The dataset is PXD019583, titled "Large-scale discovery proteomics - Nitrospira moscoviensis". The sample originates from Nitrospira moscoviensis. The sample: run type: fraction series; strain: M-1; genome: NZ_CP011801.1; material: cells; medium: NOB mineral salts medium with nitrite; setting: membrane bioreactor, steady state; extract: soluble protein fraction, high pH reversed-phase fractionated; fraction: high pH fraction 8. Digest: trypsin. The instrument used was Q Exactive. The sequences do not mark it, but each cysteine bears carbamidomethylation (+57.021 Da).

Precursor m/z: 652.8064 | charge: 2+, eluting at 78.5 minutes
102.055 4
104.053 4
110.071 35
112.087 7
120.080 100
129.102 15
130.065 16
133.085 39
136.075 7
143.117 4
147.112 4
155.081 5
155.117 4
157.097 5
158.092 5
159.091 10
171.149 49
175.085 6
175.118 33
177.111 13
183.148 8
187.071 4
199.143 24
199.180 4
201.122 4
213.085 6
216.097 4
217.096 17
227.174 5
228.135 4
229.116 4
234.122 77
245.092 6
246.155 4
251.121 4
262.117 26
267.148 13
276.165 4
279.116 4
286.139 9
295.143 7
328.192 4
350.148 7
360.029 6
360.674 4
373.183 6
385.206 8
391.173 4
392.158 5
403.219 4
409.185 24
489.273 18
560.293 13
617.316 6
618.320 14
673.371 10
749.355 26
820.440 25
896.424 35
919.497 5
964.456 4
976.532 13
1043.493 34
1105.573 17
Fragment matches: 175.118 y1 +R | 276.165 y2 +T | 489.273 y4 +VN | 618.320 y5 +E | 749.355 y6 +M | 896.424 y7 +F | 1043.493 y8 +F | 262.117 b2 +NF | 409.185 b3 +F | 158.092 y1-NH3 | 373.183 y3-NH3 | 245.092 b2-NH3 | 391.173 b3-H2O | 392.158 b3-NH3 | 234.122 a2 | 201.122 internal EV-CO | 216.097 internal NT | 229.116 internal EV | 251.121 internal FM-CO | 267.148 internal FF-CO | 279.116 internal FM | 295.143 internal FF | 102.055 immonium E | 104.053 immonium M | 112.087 immonium R-NH3 | 120.080 immonium F
Hits: {"NFFFMEVNTR": 0.99}
Molecular formula: C60H85N15O16S | Calculated mass: 1303.6019 Da | Precursor mass error: -2.8 ppm | Matched intensity: 53% | Backbone bonds with an ion: 7 of 9 | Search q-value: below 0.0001 | Source protein: Biotin carboxylase (accC, A0A0K2GCB2) | Residues: 283-292 | Protein's organism: Nitrospira moscoviensis | Precursor neutral mass: 1303.598 Da
Looks chimeric with: VVEGVFLAGWAR [z=2] - 199.143 b2 | 246.155 y2 | 385.206 b4 | 560.293 y5 | 673.371 y6 | 820.440 y7 | 976.532 y9 | 1105.573 y10